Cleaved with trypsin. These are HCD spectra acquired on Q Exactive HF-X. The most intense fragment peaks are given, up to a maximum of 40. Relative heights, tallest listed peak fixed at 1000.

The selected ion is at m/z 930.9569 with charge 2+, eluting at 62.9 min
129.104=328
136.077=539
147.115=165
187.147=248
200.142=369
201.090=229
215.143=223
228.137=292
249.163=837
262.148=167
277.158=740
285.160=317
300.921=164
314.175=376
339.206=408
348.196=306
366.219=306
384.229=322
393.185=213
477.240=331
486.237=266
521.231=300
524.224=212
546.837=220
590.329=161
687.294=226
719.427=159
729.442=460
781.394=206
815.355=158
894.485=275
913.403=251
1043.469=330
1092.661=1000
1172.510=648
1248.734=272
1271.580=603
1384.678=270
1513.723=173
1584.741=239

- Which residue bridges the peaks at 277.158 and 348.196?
  The spacing comes out at 71.038. That corresponds to alanine (A), residue mass 71.037.

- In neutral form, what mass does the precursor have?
  1859.899 Da, found by subtracting 1.00728 from the m/z and multiplying the difference by 2.

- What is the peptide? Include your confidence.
  YLAELVELDQYMMDK
ID confidence: 99%

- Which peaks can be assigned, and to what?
  249.163 a2; 277.158 b2; 1172.510 y9; 1271.580 y10; 136.077 imm Y; 314.175 internal LAE; 477.240 b4; 1043.469 y8; 129.104 y1-H2O; 348.196 b3; 1384.678 y11; 1584.741 y13; 201.090 internal AE; 687.294 y5; 393.185 y3; 524.224 y4; 1513.723 y12; 147.115 y1; 590.329 b5; 815.355 y6

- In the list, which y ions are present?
  y1, y3, y4, y5, y6, y8, y9, y10, y11, y12 and y13.

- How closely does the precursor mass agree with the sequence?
  Expected m/z 930.9415; deviation +16.5 ppm.

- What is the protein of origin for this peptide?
  Manganese transporter (CKN69_12370, A0A7Z8G3J0, Carnobacterium divergens), residues 171 to 185.